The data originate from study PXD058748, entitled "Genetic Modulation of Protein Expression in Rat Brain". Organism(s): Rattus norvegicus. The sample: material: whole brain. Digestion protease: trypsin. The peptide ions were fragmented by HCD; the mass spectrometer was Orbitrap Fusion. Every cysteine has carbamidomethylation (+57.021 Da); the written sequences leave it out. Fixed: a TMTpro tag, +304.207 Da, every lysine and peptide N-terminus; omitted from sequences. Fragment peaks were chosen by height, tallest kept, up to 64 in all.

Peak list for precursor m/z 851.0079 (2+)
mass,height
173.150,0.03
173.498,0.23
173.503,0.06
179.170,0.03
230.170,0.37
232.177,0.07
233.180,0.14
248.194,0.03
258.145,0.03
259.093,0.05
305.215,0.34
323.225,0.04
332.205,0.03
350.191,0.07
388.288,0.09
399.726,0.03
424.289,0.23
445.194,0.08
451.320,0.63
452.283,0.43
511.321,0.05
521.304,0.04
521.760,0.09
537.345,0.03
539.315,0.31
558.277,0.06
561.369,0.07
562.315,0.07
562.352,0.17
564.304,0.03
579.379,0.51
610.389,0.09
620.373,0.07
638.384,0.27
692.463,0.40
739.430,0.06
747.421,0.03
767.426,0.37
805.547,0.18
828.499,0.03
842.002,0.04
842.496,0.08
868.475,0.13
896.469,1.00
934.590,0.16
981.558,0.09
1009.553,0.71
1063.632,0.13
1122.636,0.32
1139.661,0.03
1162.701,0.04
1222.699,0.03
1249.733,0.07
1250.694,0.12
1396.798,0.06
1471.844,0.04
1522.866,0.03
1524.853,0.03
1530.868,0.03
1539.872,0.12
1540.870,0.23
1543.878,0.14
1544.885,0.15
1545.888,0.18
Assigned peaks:
ion	m/z
y1 +K	451.320
y2 +Q	579.379
y3 +I	692.463
y4 +I	805.547
y5 +E	934.590
y6 +E	1063.632
y7 +V	1162.701
y8 +S	1249.733
b1 +F	452.283
b2 +S	539.315
b3 +V	638.384
b4 +E	767.426
b5 +E	896.469
b6 +I	1009.553
b7 +I	1122.636
b8 +Q	1250.694
y2-H2O	561.369
y2-NH3	562.352
b2-H2O	521.304
b3-H2O	620.373
a1	424.289
a2	511.321
a3	610.389
a4	739.430
a5	868.475
a6	981.558
a8	1222.699
precursor-H2O^2	842.002
precursor-NH3^2	842.496
int. EE	259.093
int. SVEE	445.194
whole tag	305.215
Sequence: FSVEEIIQK (99%)
Modified residues: only the fixed ones
Chemical formula: C66[13C]14H131N13[15N]4O22
Mass error: +0.4 ppm
Protein's organism: Rattus norvegicus